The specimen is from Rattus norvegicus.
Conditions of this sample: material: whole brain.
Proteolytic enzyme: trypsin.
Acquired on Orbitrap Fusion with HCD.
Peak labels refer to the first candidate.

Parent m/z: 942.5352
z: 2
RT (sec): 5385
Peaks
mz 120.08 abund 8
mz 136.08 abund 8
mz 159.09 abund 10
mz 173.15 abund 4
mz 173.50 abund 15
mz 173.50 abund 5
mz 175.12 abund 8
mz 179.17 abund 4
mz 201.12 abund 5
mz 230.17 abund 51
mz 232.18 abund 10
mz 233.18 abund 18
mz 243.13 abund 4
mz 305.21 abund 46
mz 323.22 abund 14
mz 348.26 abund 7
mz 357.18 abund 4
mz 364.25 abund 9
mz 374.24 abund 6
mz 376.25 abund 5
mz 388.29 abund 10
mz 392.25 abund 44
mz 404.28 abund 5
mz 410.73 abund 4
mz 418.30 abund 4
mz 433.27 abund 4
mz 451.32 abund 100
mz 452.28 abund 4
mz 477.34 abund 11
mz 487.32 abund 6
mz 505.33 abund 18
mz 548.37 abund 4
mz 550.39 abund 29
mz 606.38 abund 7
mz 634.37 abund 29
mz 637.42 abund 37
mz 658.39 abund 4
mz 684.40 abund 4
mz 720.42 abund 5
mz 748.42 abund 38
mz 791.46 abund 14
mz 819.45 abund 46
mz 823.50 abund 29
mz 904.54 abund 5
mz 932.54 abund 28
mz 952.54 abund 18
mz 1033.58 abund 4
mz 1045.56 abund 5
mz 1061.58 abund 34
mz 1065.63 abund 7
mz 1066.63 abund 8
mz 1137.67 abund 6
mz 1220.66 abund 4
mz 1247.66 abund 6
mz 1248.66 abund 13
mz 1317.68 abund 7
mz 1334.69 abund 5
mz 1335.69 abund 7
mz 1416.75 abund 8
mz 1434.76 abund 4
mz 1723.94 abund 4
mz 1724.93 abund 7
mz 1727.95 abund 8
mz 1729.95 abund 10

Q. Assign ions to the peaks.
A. imm(W) (159.09), internal LE (243.13), intact tag (305.21), internal LEN (357.18), a1 (364.25), b1 (392.25), y1 (451.32), a2 (477.34), b2-H2O (487.32), b2 (505.33), y2 (550.39), a3 (606.38), b3 (634.37), y3 (637.42), a4 (720.42), b4 (748.42), a5 (791.46), b5 (819.45), y4 (823.50), a6 (904.54), b6 (932.54), y5 (952.54), a7 (1033.58), b7 (1061.58), y6 (1065.63), y6 iso1 (1066.63), b8 (1247.66), b9 (1334.69), b9 iso1 (1335.69)

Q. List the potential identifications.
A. [+304.2071]-SLENAIEWSVK[+304.2071] (prob. 99%)

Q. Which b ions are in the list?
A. b1, b2, b3, b4, b5, b6, b7, b8 and b9.

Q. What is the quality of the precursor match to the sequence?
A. Taking 942.5398 as the calculated m/z, the error equals -4.8 ppm.

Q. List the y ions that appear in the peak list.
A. y1, y2, y3, y4, y5 and y6.